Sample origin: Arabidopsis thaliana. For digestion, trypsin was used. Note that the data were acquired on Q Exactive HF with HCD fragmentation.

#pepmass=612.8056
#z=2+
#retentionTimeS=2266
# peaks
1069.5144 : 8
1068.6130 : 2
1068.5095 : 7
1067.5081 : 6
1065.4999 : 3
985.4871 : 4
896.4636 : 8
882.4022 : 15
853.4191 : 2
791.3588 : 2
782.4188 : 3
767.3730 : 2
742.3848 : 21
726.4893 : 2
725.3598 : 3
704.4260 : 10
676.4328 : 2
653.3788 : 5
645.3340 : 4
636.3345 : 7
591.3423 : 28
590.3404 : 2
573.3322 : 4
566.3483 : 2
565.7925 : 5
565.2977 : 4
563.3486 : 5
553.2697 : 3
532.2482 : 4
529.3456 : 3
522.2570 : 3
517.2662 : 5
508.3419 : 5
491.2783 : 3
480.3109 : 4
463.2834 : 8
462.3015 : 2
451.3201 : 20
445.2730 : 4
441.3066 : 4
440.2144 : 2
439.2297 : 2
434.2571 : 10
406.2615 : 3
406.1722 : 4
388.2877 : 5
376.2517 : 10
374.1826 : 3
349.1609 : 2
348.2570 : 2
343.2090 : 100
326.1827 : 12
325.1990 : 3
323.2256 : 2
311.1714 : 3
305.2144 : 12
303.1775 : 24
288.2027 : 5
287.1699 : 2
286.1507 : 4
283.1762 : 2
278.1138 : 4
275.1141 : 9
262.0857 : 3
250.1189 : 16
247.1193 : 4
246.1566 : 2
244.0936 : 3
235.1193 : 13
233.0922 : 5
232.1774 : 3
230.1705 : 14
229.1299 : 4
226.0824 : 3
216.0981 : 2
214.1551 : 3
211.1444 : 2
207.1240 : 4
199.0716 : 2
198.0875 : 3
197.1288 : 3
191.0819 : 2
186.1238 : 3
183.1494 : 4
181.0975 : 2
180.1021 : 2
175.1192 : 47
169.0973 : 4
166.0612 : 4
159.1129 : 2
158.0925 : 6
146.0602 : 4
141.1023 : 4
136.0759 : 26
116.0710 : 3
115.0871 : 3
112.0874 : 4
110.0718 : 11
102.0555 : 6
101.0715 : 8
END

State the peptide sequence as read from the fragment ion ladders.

Precursor at m/z 612.8056 and 2+, hence neutral mass 1223.597 Da.

The y ladder begins at 19.018 (water plus a proton) and is read from the C-terminus:
y1 175.1192: +156.1014 = R
y2 246.1566: +71.0374 = A
y3 343.2090: +97.0524 = P
y(n) 791.3588: +448.1498 = an unassigned stretch
Gap between the last y ion and the whole peptide (MH+): 433.25 = E with the terminal +304.21

Beginning at a proton (1.007), read the b ions from the N-terminus:
b1 434.2571: +433.2498 = E with the terminal +304.21
b2 565.2977: +131.0406 = M
b3 636.3345: +71.0368 = A
b4 767.3730: +131.0385 = M
b5 882.4022: +115.0292 = D
Final b -> MH+ less water: 324.19 = an unassigned stretch

[TMTpro]-EMAMDPAR is the matched peptide, and its calculated mass is 1223.596 Da.

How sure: confident, 99%
Ion assignments: {"imm(E)": 102.0555, "imm(R-NH3)": 112.0874, "y1-NH3": 158.0925, "y1": 175.1192, "y2-NH3": 229.1299, "y2": 246.1566, "tag ion": 305.2144, "y3-H2O": 325.1990, "y3-NH3": 326.1827, "y3": 343.2090, "a1": 406.2615, "b1": 434.2571, "b2": 565.2977, "b3": 636.3345, "b4": 767.3730, "y7": 791.3588, "b5": 882.4022}